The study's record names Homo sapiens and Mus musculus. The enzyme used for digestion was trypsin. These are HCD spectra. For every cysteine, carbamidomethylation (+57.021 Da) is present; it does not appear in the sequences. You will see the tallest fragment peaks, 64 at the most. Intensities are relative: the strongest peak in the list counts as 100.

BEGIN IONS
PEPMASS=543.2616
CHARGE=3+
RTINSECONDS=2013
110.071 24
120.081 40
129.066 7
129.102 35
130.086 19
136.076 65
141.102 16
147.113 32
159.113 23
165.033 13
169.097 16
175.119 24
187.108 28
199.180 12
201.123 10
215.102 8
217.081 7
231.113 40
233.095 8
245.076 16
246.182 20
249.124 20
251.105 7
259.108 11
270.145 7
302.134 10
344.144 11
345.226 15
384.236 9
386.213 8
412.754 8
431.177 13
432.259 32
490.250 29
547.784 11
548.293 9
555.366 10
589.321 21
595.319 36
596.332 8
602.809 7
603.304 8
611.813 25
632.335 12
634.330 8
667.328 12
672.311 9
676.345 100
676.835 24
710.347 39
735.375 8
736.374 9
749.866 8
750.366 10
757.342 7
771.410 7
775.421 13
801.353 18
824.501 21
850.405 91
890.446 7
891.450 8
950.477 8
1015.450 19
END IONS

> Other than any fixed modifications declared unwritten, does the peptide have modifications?
Modifications to report: none.

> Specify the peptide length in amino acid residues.
The peptide is 13 residues long.

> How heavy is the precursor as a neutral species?
Neutral mass: 1626.763 Da; formula: (m/z − 1.00728) × 3.

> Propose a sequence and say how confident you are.
1. EFEQREVDYSGLR - 99%

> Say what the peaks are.
120.081 -> imm. F, 136.076 -> imm. Y, 175.119 -> y1, 187.108 -> internal VD-28, 215.102 -> internal VD, 233.095 -> internal YS-18, 249.124 -> a2, 251.105 -> internal YS, 259.108 -> b2-18, 344.144 -> internal EVD, 345.226 -> y3, 432.259 -> y4, 547.784 -> y9^2, 595.319 -> y5, 602.809 -> y10-18^2, 603.304 -> y10-17^2, 611.813 -> y10^2, 667.328 -> y11-18^2, 672.311 -> b5-18, 710.347 -> y6, 749.866 -> y12^2, 750.366 -> y12^2 13C, 801.353 -> b6-18, 1015.450 -> b8-18
Probably mixed in: GGIRYSTDVSVDEVK, charge 3, m/z 542.28; its peaks: 147.113 -> y1, 246.182 -> y2, 384.236 -> b4, 490.250 -> y4, 589.321 -> y5, 634.330 -> b6, 735.375 -> b7, 775.421 -> y7, 850.405 -> b8, 890.446 -> y8